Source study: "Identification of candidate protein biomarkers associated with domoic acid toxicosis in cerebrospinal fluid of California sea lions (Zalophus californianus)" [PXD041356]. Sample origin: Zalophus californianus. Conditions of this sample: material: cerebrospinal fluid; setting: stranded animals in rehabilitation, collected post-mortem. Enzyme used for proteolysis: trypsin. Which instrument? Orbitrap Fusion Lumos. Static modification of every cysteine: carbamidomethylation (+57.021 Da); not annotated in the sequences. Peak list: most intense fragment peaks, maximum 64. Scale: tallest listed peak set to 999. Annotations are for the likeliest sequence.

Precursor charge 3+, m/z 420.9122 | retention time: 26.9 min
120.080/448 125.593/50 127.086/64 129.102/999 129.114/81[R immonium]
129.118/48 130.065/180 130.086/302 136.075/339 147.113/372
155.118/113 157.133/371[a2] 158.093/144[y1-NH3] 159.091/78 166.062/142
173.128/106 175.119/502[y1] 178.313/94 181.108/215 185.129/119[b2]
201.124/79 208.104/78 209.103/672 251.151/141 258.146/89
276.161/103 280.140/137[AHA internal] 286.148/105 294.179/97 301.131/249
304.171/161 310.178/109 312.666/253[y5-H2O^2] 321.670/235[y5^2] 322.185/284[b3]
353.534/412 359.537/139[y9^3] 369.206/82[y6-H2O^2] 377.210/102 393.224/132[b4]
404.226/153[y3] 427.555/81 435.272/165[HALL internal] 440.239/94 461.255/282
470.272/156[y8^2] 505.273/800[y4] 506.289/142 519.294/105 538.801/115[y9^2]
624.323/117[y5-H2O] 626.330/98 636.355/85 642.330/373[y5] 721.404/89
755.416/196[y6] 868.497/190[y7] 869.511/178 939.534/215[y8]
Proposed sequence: LAHALLHTQTR [firm]
Modifications: none; Elemental formula: C55H93N19O15; Calculated mass: 1259.7099 Da; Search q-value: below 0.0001; Taxon: Zalophus californianus; Order taken from the database: L1-A2, Q9-T10